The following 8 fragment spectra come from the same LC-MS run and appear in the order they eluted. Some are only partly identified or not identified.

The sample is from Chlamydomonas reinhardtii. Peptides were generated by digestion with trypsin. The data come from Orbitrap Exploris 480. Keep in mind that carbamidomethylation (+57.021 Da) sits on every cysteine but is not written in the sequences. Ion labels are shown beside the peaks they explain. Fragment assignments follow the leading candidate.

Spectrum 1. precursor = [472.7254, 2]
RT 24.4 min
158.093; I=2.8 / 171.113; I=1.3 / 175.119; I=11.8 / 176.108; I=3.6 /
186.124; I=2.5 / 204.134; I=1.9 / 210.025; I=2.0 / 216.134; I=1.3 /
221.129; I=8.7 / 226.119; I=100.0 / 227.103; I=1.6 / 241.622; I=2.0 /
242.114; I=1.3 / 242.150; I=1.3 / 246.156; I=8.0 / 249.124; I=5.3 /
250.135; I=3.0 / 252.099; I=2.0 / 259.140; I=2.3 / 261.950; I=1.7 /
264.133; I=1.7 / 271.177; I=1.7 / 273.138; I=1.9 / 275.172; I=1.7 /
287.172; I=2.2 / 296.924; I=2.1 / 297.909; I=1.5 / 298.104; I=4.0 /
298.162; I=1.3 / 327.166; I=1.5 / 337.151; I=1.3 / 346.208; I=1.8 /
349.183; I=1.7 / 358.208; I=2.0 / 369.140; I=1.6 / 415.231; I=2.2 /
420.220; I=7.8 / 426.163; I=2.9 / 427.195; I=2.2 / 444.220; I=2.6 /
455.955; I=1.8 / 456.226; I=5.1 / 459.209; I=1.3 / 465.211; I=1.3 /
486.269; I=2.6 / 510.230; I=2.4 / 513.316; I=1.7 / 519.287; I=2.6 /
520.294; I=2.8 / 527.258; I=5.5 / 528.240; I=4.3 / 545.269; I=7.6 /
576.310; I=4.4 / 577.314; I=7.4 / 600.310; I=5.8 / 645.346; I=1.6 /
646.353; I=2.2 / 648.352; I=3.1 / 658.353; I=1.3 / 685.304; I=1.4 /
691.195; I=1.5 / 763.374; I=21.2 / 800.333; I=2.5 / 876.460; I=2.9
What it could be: unassigned

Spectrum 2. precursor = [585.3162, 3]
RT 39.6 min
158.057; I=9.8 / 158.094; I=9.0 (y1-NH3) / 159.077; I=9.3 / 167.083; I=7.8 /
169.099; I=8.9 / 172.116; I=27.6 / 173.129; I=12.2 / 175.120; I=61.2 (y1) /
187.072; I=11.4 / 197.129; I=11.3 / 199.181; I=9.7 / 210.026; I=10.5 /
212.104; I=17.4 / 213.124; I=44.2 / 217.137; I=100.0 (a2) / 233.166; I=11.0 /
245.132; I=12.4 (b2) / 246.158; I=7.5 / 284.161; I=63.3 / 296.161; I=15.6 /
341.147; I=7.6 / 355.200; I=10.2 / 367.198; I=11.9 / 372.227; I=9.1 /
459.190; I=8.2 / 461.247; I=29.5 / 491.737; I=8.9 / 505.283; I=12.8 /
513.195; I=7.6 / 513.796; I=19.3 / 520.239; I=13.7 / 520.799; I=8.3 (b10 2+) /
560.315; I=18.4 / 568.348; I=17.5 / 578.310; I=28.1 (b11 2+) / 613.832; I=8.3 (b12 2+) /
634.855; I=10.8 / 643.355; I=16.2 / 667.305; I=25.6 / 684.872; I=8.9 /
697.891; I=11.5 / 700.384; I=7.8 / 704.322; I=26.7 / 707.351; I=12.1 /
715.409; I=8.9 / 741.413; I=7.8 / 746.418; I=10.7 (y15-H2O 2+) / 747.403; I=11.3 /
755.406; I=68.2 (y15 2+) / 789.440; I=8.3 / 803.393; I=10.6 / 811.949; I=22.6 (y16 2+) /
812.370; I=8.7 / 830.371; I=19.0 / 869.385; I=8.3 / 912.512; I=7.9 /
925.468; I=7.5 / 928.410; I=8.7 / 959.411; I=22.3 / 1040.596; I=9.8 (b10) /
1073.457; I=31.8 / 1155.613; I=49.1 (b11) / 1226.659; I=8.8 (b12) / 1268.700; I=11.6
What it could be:
1. MLELAAAARLDAAGPQR | uncertain

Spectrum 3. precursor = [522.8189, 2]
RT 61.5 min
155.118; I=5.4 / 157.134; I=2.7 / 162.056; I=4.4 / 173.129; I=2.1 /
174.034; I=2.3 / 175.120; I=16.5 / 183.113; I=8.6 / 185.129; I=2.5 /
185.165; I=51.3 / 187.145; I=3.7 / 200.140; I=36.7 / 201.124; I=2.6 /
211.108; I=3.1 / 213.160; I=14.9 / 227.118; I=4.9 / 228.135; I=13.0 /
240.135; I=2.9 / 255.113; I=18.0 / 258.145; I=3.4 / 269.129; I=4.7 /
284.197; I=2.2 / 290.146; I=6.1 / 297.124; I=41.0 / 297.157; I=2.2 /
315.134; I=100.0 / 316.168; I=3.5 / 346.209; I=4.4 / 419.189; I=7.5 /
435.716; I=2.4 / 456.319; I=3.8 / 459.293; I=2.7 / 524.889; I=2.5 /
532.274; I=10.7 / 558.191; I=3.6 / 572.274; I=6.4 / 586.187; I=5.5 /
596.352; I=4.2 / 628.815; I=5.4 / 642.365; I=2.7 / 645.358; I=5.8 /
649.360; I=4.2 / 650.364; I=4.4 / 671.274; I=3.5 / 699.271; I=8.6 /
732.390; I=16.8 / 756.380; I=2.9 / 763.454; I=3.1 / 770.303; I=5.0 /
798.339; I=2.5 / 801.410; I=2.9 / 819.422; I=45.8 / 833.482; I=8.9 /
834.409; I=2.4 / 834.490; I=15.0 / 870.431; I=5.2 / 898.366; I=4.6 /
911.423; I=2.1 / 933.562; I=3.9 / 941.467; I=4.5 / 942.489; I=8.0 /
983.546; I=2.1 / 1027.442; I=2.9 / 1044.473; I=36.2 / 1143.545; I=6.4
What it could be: not identified
Several fragments fit a peptide of similar m/z: NLSSLLEDR (2+), giving y1 175.120, b2 228.135, y2 290.146, y3 419.189, y4 532.274, y5 645.358, y6 732.390, y7 819.422

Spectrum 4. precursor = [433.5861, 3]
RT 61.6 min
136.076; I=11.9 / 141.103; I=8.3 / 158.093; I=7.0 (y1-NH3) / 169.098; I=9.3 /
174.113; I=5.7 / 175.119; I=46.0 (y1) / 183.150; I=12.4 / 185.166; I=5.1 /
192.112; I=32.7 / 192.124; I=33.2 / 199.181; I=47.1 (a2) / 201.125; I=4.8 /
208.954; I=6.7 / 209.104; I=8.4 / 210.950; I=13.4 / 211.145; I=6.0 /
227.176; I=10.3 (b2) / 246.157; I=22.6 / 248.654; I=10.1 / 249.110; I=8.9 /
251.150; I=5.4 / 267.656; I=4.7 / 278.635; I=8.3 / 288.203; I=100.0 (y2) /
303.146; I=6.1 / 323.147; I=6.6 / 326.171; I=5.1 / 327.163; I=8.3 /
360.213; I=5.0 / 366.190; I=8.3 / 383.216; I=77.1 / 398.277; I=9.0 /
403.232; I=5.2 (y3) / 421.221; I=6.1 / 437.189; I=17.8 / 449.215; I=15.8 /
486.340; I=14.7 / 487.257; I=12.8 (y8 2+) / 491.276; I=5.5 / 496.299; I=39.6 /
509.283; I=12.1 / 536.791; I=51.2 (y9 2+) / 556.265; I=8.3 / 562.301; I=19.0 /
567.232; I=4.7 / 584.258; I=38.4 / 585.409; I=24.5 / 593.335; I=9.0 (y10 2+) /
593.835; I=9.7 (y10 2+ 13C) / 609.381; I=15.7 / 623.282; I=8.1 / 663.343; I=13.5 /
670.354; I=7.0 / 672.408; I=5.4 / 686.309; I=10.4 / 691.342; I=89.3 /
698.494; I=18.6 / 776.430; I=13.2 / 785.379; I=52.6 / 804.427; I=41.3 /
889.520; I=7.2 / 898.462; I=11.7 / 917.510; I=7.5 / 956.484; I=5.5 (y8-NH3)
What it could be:
1. LIVALRDDDLR | probable
PTMs: none
Molecular formula: C56H99N17O18
Precursor error: +0.8 ppm
Bond coverage: 6 of 10
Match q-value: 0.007
Order taken from the database: A4-D8
Likely also present: YRELELIHAR (3+), giving y2 246.157, y3 383.216, b3 449.215, y4 496.299, b4 562.301, y5 609.381, b5 691.342, b6 804.427, b7 917.510

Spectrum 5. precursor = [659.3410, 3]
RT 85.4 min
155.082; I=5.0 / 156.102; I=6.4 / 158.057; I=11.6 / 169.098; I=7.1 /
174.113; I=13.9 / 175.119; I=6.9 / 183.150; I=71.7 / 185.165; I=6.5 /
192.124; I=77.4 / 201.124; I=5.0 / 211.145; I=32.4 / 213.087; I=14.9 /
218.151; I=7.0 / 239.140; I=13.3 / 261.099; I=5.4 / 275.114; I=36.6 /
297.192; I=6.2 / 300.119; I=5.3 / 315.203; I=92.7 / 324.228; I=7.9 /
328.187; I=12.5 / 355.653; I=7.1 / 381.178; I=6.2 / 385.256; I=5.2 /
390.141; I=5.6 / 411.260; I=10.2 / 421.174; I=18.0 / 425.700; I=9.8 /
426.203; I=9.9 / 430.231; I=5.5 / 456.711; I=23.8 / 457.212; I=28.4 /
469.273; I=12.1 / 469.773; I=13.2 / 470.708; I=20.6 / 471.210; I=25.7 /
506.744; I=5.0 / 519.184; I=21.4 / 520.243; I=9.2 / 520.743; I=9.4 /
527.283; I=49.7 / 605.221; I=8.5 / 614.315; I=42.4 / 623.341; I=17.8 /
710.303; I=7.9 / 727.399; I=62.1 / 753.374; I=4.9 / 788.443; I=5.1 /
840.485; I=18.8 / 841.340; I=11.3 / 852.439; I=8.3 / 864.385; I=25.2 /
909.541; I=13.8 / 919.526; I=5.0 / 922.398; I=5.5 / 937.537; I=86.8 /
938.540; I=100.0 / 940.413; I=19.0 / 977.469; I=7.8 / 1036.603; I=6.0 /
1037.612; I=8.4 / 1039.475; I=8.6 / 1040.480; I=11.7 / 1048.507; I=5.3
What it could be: none found

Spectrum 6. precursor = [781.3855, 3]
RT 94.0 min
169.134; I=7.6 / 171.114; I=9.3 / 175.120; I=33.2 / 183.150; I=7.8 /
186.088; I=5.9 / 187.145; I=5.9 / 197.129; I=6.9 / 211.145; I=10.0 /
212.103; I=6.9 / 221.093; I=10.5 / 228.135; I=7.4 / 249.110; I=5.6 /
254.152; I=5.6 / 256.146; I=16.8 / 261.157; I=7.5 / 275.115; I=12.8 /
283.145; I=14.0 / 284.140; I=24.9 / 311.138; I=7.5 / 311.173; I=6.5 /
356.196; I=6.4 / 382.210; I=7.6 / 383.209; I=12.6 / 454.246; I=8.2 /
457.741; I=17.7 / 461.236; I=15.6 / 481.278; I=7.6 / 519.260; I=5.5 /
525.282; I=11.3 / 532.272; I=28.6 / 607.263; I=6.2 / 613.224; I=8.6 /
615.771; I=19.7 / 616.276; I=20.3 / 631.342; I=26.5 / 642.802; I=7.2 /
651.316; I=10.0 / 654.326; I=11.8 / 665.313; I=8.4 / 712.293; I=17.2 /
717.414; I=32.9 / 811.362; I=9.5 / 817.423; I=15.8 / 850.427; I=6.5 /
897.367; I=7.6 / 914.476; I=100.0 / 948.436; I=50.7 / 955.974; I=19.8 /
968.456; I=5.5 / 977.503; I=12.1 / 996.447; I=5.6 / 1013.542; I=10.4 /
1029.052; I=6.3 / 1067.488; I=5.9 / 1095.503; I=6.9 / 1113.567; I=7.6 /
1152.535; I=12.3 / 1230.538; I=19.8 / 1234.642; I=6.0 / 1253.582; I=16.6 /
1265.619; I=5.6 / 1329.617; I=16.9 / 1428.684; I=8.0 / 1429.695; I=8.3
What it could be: none found

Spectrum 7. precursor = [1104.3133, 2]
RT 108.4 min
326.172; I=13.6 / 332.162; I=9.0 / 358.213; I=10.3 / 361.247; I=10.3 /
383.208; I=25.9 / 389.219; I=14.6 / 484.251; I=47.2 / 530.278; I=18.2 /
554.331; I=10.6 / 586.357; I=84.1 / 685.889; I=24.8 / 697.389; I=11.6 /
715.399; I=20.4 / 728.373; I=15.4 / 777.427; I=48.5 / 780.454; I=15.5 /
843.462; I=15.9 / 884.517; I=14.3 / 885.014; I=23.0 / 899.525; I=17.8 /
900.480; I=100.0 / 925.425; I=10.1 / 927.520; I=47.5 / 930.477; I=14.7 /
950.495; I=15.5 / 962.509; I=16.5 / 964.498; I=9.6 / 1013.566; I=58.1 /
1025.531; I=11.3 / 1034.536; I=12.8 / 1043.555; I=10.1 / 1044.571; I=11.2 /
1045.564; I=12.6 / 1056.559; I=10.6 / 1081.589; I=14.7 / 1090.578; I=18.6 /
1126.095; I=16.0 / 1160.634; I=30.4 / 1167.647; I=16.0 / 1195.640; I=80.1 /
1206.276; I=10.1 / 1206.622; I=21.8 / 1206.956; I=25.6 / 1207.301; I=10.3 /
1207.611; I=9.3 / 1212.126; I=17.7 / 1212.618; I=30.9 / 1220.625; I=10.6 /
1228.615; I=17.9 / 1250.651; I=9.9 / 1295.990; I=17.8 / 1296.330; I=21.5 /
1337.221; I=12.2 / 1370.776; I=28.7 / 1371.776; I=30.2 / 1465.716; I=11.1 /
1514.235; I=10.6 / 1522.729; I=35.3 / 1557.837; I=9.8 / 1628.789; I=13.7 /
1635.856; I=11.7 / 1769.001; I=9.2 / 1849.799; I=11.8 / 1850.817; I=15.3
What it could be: none found

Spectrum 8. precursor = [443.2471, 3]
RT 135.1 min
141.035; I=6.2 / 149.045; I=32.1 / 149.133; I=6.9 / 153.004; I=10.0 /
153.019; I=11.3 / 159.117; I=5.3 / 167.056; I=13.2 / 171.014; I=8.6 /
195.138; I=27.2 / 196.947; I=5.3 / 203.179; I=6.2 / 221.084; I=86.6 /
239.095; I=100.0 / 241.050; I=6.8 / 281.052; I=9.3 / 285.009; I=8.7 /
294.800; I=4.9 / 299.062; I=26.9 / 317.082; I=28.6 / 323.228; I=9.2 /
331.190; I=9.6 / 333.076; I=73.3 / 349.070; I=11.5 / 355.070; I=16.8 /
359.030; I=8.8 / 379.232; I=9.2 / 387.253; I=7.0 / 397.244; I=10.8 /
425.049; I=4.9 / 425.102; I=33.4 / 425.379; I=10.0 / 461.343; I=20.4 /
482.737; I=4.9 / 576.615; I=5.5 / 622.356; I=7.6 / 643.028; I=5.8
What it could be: none found